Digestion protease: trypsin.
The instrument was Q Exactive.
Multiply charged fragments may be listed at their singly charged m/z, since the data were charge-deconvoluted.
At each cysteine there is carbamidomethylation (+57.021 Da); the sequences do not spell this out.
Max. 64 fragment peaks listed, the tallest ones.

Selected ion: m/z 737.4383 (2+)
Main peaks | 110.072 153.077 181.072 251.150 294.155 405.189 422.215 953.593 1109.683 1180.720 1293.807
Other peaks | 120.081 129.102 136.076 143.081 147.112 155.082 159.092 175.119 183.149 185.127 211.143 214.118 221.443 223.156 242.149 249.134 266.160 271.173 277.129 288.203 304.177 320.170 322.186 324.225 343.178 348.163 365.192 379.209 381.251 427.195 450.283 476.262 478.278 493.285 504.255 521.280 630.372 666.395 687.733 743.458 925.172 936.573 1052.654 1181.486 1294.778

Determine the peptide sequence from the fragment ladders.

In neutral form, the 2+ precursor at m/z 737.4383 has a mass of 1472.862 Da.

y ions read from the C-terminal end; the starting point is water plus a proton (19.018):
y1 175.119: +156.101 = R
y2 288.203: +113.084 = L/I
y? 630.372: +342.169 = maybe R + W; order not shown
y? 743.458: +113.086 = L/I
y? 953.593: +210.135 = maybe L/I + P; order not shown
y? 1052.654: +99.061 = V
y? 1109.683: +57.029 = G
y? 1180.720: +71.037 = A
y? 1293.807: +113.087 = L/I
Last y ion to MH+: 180.06 = H with the terminal +43.01

The b series is read from the N-terminus and starts from a proton (1.007):
b1 181.072: +180.065 = H with the terminal +43.01
b2 294.155: +113.083 = L/I
b3 365.192: +71.037 = A
b4 422.215: +57.023 = G
b5 521.280: +99.065 = V

Combined: (carb)-HLAGV[210.135]L[342.169]LR. These steps give only the mass of each gap. I and L are not distinguished.

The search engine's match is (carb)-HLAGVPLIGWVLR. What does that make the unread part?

Gap 210.135 -> PL (210.137)
Gap 342.169 -> GWV (342.169)
Its calculated mass is 1472.862 Da, and the precursor gives 1472.862.

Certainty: good, 90%
Annotated peaks: 110.072 (H immonium), 153.077 (a(1)), 159.092 (W immonium), 175.119 (y(1)), 181.072 (b(1)), 183.149 (PL-CO internal), 185.127 (LA internal), 211.143 (PL internal), 242.149 (LAG internal), 266.160 (a(2)), 271.173 (y(2)-NH3), 288.203 (y(2)), 294.155 (b(2)), 324.225 (PLI internal), 343.178 (GWV internal), 365.192 (b(3)), 381.251 (PLIG internal), 422.215 (b(4)), 493.285 (a(5)), 521.280 (b(5)), 630.372 (y(5)), 666.395 (PLIGWV internal), 743.458 (y(6)), 936.573 (y(8)-NH3), 953.593 (y(8)), 1052.654 (y(9)), 1109.683 (y(10)), 1180.720 (y(11)), 1293.807 (y(12))